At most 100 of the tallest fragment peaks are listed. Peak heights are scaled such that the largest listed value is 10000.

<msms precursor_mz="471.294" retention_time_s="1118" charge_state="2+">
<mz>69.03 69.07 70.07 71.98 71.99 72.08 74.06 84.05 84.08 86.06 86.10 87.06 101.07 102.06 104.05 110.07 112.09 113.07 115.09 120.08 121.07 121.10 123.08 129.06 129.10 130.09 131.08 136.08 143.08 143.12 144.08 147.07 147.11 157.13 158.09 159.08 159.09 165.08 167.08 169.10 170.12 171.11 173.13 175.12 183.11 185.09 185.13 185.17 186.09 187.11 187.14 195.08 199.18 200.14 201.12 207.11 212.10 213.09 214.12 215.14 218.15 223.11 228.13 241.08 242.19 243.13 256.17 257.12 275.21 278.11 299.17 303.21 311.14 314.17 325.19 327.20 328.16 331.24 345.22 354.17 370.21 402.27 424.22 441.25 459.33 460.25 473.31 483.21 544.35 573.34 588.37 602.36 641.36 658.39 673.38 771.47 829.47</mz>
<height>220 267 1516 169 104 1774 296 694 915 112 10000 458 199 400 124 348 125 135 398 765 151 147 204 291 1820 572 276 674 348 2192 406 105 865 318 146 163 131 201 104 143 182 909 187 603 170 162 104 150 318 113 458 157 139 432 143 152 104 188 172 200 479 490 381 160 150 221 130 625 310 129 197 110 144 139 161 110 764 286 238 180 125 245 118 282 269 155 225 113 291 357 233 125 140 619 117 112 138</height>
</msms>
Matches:
1) GLINAAAIAK (0.99)
Mods: none | Formula: C42H76N12O12 | Share of listed intensity explained: 59% | Cleavages seen: 8 of 9 | From protein: D-3-phosphoglycerate dehydrogenase (serA, A0A0K2GHQ9) | Residues: 213-222 | Order not shown by the fragments: G1-L2
Peak assignments: 84.08 (immonium K-NH3), 86.10 (immonium L/I), 87.06 (immonium N), 115.09 (int. AA-CO), 129.10 (y1-H2O), 130.09 (y1-NH3), 143.08 (int. AA), 143.12 (a2), 147.11 (y1), 157.13 (int. AI-CO), 158.09 (int. NA-CO), 171.11 (b2), 185.13 (int. AI), 186.09 (int. NA), 200.14 (y2-H2O), 201.12 (y2-NH3), 214.12 (int. AAA), 218.15 (y2), 228.13 (int. IN), 256.17 (int. AAI), 257.12 (int. NAA), 299.17 (int. INA), 327.20 (int. AAAI), 328.16 (int. NAAA), 331.24 (y3), 370.21 (int. INAA), 402.27 (y4), 473.31 (y5), 544.35 (y6), 641.36 (y7-NH3), 658.39 (y7), 771.47 (y8)

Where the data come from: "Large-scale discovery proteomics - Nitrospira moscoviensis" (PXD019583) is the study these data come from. The sample material stems from Nitrospira moscoviensis. Conditions of this sample: strain: M-1; genome: NZ_CP011801.1; material: cells; medium: NOB mineral salts medium with nitrite; setting: membrane bioreactor, steady state; extract: membrane protein fraction (DDM solubilised). The protease used was trypsin. Which instrument? Q Exactive.